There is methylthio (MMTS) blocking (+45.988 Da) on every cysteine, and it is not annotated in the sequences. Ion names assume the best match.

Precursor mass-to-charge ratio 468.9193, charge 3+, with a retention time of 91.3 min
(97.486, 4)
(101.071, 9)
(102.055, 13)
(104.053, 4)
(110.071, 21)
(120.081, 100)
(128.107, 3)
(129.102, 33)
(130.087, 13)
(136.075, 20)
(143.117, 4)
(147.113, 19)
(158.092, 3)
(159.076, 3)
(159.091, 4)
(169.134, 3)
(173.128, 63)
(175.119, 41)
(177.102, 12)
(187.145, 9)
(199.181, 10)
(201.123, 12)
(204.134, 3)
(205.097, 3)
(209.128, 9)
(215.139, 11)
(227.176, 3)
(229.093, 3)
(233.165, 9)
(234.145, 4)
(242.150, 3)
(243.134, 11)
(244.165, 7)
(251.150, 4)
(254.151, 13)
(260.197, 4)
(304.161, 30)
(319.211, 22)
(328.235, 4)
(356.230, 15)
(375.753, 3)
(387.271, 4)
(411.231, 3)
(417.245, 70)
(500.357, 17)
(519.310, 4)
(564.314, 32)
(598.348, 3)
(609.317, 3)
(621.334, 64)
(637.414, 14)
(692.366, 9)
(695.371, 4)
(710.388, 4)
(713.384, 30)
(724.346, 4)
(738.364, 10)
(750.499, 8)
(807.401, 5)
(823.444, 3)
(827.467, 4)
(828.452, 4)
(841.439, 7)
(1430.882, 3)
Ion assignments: 175.12 y1 +R, 304.16 y2 +E, 417.25 y3 +I, 209.13 y3^2, 564.31 y4 +F, 621.33 y5 +G, 692.37 y6 +A, 807.40 y7 +D, 356.23 b2 +K[GG]L, 598.35 b4 +LE, 713.38 b5 +D, 841.44 b7 +AG, 158.09 y1-NH3, 695.37 b5-H2O, 328.24 a2, 177.10 GF-CO internal, 199.18 LL-CO internal, 205.10 GF internal, 215.14 LE-CO internal, 227.18 LL internal, 243.13 LE internal, 102.06 Imm-E, 120.08 Imm-F
Interpretation: K[GG]LLEDAGFIER - 80%; else another sequence or form - 20%

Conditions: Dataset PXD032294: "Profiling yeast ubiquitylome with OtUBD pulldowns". Taxonomy: Saccharomyces cerevisiae. The sample: material: whole cell lysate, affinity pulldown eluate; medium: YPD; time: mid-exponential phase. Protein digestion was performed with trypsin. Note that the instrument was Q Exactive.